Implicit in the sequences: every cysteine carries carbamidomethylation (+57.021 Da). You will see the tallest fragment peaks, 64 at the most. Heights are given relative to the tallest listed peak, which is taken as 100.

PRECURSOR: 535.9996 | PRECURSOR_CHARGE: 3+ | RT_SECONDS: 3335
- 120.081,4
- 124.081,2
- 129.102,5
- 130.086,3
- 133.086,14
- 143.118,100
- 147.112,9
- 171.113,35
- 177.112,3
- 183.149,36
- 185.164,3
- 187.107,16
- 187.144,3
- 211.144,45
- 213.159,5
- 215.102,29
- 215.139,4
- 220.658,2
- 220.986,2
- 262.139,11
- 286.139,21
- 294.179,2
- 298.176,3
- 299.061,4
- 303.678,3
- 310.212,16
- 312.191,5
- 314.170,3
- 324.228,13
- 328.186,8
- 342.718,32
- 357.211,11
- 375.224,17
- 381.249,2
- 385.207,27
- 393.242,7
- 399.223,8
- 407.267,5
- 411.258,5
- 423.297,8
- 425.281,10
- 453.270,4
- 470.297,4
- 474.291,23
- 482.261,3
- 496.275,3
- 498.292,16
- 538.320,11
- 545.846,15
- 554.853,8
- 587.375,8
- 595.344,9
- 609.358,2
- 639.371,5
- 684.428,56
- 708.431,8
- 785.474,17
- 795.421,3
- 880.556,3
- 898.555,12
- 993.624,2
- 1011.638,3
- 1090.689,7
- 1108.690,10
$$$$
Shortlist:
1) AVDVIPLLTPIVLDK: 99%
Molecular formula: C76H132N16O21; Explained intensity: 89%; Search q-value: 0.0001; Measured neutral mass: 1604.977 Da
Annotation: 129.102 y1-H2O+; 130.086 y1-NH3+; 143.118 a2+; 147.112 y1+; 171.113 b2+; 183.149 IP-CO internal; 185.164 VI-CO internal; 187.107 VD-CO internal; 187.144 LT-CO internal; 211.144 IP internal; 213.159 VI internal; 215.102 VD internal; 215.139 LT internal; 262.139 y2+; 286.139 b3+; 294.179 LTP-H2O internal; 310.212 VIP internal; 312.191 LTP internal; 314.170 VDV internal; 324.228 IPL internal; 328.186 DVI internal; 342.718 y6++; 357.211 y3-H2O+; 375.224 y3+; 385.207 b4+; 393.242 y7++; 411.258 TPIV internal; 423.297 VIPL internal; 470.297 a5+; 474.291 y4+; 498.292 b5+; 538.320 PIVLD internal; 545.846 y10-H2O++; 554.853 y10++; 587.375 y5+; 595.344 b6+; 684.428 y6+; 708.431 b7+; 785.474 y7+; 880.556 y8-H2O+; 898.555 y8+; 993.624 y9-H2O+; 1011.638 y9+; 1090.689 y10-H2O+; 1108.690 y10+

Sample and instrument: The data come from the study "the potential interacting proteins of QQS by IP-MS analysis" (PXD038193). The sample derives from Arabidopsis thaliana. Recorded for this sample: material: anthers; time: flower stage 12-15; genotype: QQS overexpression (35S:QQS-Flag); extract: anti-FLAG immunoprecipitation. Proteolytic enzyme: trypsin. Acquisition details: instrument LTQ, fragmentation HCD.